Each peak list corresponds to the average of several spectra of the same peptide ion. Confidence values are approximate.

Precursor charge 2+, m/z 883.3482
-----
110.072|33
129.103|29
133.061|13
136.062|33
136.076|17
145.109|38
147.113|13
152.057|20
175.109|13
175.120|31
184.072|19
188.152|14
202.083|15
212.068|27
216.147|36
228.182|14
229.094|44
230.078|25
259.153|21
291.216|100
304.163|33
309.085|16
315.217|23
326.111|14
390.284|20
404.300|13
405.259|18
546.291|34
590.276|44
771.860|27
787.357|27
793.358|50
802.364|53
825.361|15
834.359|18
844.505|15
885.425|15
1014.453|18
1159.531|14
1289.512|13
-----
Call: [iTRAQ4plex]-AVC[Carbamidomethyl]DM[Oxidation]NS[Phospho]SDIEER
Est. probability: 50%
Next best: [iTRAQ4plex]-AVC[Carbamidomethyl]DM[Oxidation]NSS[Phospho]DIEER (confidence 50%)
The fragments leave the site open.
Identified fragments, taking the likeliest candidate: 175.120 -> y1, 304.163 -> y2, 546.291 -> y4, 216.147 -> b1, 315.217 -> b2, 590.276 -> b4, 787.357 -> b6-CH4SO, 188.152 -> a1, 834.359 -> p-H3PO4^2, 145.109 -> intact tag

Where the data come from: Sample organism: Plasmodium falciparum. Precursor fragmentation: HCD.